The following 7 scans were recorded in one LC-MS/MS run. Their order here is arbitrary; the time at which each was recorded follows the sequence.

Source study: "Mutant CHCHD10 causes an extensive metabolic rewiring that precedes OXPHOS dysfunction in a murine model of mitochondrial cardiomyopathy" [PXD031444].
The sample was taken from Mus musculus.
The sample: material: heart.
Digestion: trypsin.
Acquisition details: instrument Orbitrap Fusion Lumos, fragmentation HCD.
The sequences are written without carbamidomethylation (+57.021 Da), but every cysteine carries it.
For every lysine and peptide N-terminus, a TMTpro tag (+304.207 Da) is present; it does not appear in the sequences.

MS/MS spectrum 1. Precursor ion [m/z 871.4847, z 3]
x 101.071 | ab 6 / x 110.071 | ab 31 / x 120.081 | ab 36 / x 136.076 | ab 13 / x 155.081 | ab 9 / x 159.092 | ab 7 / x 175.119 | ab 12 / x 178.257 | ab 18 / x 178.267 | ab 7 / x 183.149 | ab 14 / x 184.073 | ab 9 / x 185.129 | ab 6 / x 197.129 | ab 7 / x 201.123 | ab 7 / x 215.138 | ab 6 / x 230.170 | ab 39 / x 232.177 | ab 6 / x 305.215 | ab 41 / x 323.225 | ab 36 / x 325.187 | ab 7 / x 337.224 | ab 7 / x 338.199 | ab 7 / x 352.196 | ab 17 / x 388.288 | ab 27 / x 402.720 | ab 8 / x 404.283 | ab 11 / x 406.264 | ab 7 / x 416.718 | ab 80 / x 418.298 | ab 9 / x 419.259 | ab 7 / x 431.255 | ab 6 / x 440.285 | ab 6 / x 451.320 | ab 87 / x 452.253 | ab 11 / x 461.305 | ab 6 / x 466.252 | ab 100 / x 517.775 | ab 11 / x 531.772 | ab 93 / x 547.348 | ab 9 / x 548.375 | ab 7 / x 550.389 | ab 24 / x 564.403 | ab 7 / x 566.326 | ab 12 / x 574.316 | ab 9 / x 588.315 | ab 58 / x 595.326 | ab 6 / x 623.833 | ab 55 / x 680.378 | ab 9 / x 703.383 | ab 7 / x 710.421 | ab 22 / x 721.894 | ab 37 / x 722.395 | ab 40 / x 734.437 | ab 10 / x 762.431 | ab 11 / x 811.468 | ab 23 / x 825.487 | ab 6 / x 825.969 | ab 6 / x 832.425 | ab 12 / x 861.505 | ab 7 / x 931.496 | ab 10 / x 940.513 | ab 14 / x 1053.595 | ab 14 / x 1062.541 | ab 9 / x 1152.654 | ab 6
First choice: NFHEVMLALTVLETCVK, probability 99%
Identified fragments:
110.071  imm H
120.081  imm F
185.129  int. LA
197.129  int. LT-H2O
201.123  int. TV
215.138  int. LT
305.215  whole tag
352.196  b3++
416.718  b4++
419.259  b1
451.320  y1
466.252  b5++
531.772  b6++
550.389  y2
566.326  b2
588.315  b7++
623.833  b8++
680.378  b9++
703.383  b3
710.421  y3
721.894  b10-H2O++
722.395  b10-H2O++ isotope
811.468  y4
832.425  b4
931.496  b5
940.513  y5
1053.595  y6
1062.541  b6
1152.654  y7
Retention time: 119.1 min

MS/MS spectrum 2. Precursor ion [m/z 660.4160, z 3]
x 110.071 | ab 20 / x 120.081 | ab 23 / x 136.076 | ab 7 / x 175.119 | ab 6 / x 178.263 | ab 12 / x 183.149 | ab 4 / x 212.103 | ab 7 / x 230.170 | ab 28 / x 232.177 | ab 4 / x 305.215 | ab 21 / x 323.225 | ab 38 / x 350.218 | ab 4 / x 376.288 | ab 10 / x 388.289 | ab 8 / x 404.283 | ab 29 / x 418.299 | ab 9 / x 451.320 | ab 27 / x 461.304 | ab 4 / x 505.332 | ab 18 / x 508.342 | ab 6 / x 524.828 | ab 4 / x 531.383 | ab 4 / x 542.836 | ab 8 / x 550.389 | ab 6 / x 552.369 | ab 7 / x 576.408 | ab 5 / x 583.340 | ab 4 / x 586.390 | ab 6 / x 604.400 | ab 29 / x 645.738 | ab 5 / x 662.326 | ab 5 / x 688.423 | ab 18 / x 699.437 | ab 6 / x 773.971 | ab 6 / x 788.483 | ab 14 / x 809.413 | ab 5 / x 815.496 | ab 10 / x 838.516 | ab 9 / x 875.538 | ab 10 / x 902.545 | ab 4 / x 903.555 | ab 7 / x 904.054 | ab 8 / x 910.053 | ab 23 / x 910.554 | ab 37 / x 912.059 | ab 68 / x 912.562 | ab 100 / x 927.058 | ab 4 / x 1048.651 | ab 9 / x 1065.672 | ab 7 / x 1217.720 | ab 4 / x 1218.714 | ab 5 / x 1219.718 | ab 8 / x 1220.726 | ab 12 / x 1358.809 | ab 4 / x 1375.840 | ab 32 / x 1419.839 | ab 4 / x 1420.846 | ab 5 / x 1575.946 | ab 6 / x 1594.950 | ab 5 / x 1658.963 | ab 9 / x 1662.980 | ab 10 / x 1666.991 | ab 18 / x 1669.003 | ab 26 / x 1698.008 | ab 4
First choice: VTVPNVPIRFTK, probability 99%
Identified fragments:
120.081  imm F
305.215  whole tag
350.218  y3++
376.288  a1
404.283  b1
451.320  y1
505.332  b2
524.828  y6-NH3++
552.369  y2
576.408  a3
586.390  b3-H2O
604.400  b3
688.423  y9++
699.437  y3
788.483  y11++
815.496  b5
838.516  y4-NH3
1048.651  y6-NH3
1065.672  y6
1358.809  y9-NH3
1375.840  y9
1575.946  y11
Retention time: 70.4 min

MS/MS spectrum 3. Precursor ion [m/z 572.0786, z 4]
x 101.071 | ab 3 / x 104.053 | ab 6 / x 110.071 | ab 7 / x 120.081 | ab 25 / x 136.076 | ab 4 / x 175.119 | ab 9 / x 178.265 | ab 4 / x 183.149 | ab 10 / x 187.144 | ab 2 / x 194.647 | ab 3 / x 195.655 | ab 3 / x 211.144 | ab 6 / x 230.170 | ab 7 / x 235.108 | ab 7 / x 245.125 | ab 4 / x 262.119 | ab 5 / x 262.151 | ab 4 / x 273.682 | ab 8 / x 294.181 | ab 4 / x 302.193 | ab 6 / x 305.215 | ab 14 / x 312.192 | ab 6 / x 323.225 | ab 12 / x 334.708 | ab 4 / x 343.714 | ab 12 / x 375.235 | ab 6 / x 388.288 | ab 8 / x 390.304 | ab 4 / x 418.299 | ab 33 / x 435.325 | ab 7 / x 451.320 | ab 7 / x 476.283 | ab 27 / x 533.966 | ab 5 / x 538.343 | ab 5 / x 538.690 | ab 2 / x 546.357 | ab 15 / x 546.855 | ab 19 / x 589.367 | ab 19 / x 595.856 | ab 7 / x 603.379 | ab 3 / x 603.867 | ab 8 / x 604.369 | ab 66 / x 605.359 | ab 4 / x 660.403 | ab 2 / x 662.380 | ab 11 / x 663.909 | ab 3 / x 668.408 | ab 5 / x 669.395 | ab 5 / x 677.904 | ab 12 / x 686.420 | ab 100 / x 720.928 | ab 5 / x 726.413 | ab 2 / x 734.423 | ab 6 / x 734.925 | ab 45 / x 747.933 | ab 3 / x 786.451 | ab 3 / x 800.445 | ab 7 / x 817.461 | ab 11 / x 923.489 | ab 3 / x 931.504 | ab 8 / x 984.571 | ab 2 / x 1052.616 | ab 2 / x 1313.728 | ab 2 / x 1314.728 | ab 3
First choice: LQGGKDFNMPLTISR, probability 99%
Identified fragments:
101.071  imm Q
104.053  imm M
120.081  imm F
175.119  y1
183.149  int. PL-CO
211.144  int. PL
245.125  y2-NH3
262.119  int. FN
262.151  y2
294.181  int. PLT-H2O
305.215  whole tag
312.192  int. PLT
334.708  y6-H2O++
343.714  y6++
375.235  y3
390.304  a1
418.299  b1
476.283  y4
538.343  b5-NH3++
546.357  b2
546.855  b5++
589.367  y5
595.856  b6-NH3++
603.379  b3
604.369  b6++
605.359  int. GKD
660.403  b4
662.380  int. GGKD
668.408  y6-H2O
669.395  y6-NH3
677.904  b7++
686.420  y6
726.413  b8-NH3++
734.925  b8++
800.445  b9++
817.461  y7
931.504  y8
Retention time: 65.8 min

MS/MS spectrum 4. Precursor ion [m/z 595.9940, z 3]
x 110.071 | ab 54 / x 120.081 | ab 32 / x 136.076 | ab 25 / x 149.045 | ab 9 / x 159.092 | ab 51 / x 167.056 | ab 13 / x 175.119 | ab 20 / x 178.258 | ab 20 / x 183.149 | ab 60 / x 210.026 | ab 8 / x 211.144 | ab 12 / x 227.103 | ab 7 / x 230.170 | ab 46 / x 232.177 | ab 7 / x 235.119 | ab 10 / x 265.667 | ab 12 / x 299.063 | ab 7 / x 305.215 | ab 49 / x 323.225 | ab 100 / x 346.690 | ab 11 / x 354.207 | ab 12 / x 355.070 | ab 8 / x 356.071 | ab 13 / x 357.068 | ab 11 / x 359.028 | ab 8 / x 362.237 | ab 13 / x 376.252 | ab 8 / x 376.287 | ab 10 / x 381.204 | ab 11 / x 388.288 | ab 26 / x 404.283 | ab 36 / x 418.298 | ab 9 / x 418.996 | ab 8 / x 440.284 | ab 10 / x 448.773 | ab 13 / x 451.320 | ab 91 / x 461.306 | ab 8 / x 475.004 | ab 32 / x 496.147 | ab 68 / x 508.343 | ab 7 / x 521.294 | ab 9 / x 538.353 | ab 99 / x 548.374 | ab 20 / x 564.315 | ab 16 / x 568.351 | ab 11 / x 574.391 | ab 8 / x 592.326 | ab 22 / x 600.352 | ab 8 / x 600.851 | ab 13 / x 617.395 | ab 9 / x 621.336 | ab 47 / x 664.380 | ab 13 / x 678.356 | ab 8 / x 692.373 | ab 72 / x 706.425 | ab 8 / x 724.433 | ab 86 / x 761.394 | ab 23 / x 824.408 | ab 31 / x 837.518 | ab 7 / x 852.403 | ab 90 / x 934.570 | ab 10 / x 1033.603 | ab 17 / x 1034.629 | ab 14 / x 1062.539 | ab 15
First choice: VCGACPIWSK, probability 99%
Identified fragments:
159.092  imm W
183.149  int. PI-CO
211.144  int. PI
305.215  whole tag
354.207  y3-NH3++
376.287  a1
404.283  b1
451.320  y1
538.353  y2
564.315  b2
621.336  b3
664.380  a4
692.373  b4
706.425  y3-H2O
724.433  y3
824.408  a5
837.518  y4
852.403  b5
934.570  y5
1062.539  b7
Retention time: 59.2 min

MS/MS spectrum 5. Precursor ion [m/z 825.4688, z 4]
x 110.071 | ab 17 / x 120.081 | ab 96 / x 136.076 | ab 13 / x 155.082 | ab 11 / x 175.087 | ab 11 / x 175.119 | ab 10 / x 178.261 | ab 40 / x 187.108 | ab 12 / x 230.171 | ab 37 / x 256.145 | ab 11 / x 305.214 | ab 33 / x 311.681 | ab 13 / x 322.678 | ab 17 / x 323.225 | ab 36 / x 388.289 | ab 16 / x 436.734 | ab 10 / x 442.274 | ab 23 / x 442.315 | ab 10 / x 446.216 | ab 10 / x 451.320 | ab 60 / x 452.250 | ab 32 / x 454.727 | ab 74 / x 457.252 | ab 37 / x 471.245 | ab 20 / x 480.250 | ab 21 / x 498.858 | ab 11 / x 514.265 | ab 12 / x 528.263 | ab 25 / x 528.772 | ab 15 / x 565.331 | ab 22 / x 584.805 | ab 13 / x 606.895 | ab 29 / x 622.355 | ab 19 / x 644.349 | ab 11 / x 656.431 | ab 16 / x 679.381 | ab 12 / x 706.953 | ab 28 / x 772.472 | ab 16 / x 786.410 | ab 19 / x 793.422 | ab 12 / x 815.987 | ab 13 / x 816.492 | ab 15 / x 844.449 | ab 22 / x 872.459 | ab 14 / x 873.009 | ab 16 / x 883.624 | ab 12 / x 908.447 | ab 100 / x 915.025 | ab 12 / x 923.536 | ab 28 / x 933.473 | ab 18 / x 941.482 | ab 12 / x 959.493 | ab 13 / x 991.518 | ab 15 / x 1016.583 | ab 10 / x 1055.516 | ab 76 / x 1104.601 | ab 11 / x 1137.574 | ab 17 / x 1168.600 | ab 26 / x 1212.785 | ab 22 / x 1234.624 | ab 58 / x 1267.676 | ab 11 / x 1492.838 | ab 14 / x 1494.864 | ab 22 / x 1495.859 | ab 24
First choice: M(ox)LGGNDFLVSVTNSMTVSELKK, probability 90%
Identified fragments:
120.081  imm F
187.108  int. VS
305.214  whole tag
442.315  y2++
451.320  y1
452.250  b1
498.858  y3++
565.331  b2
606.895  y5++
622.355  b3
656.431  y6++
679.381  b4
706.953  y7++
772.472  y8++
793.422  b5
815.987  y9++
816.492  y9++ isotope
844.449  b6-CH4SO
873.009  y10++
883.624  y2
908.447  b6
915.025  y11-NH3++
923.536  y11++
991.518  b7-CH4SO
1016.583  y13++
1055.516  b7
1104.601  b8-CH4SO
1168.600  b8
1212.785  y5
1267.676  b9
Retention time: 95.2 min

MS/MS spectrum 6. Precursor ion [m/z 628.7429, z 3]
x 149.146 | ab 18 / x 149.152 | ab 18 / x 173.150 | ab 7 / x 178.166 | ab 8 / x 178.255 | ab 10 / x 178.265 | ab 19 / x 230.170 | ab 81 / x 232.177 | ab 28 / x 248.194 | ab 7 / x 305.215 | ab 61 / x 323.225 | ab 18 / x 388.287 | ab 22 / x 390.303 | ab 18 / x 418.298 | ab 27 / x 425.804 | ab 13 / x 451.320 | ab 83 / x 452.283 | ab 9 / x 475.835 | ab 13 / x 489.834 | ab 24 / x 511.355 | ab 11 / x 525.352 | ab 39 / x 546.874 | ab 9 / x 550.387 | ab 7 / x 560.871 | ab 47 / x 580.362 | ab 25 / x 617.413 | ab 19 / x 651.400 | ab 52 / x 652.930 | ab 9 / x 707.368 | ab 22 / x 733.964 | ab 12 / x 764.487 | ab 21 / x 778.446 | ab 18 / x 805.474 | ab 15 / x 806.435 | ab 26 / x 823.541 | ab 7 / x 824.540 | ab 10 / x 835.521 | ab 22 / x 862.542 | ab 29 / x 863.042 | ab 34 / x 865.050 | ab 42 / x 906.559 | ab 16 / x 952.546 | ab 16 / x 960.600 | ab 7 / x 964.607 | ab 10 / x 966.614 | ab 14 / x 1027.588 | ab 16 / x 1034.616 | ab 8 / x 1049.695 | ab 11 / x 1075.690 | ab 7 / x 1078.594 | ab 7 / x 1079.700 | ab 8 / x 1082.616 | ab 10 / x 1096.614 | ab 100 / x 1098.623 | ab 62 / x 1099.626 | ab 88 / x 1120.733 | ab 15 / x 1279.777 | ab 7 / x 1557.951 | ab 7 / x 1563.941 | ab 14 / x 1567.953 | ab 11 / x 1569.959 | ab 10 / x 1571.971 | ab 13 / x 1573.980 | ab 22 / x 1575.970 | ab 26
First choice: LKQAAIAEK, probability 99%
Identified fragments:
305.215  whole tag
390.303  a1
418.298  b1
425.804  b2++
451.320  y1
489.834  b3++
525.352  b4++
560.871  b5++
580.362  y2
617.413  b6++
651.400  y3
652.930  b7++
733.964  y8++
764.487  y4
835.521  y5
906.559  y6
1034.616  y7
1049.695  b4
1120.733  b5
Retention time: 43.3 min

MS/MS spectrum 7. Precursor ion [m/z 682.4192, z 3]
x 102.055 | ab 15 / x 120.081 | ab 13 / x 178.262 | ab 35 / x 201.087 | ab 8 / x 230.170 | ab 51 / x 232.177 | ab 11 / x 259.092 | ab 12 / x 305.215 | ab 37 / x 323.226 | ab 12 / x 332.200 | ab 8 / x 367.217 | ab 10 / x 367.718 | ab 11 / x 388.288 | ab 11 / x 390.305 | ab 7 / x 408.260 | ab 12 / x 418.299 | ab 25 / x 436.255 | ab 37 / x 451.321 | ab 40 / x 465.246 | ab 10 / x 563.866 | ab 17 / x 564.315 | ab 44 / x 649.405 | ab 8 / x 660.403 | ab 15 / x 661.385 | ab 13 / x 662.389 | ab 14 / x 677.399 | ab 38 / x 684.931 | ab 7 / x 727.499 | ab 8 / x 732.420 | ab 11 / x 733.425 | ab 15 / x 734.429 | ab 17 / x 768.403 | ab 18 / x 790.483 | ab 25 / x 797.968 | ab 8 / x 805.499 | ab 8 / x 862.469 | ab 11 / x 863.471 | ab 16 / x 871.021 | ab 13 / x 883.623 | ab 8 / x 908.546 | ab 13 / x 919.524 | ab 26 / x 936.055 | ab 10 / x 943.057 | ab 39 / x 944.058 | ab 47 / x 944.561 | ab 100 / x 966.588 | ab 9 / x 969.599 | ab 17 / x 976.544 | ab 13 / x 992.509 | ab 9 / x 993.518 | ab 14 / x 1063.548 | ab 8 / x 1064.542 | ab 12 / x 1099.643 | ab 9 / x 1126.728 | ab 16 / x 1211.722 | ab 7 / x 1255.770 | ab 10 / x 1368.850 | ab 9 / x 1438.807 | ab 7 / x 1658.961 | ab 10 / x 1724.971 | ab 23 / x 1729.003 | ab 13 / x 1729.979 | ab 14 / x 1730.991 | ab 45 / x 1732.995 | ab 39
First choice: MQILEGWKK, probability 99%
Identified fragments:
102.055  imm E
305.215  whole tag
408.260  a1
436.255  b1
451.321  y1
563.866  y4++
564.315  b2
649.405  a3
677.399  b3
684.931  y6++
790.483  b4
797.968  b8++
805.499  y8++
883.623  y2
919.524  b5
976.544  b6
1126.728  y4
1255.770  y5
1368.850  y6
Retention time: 72.8 min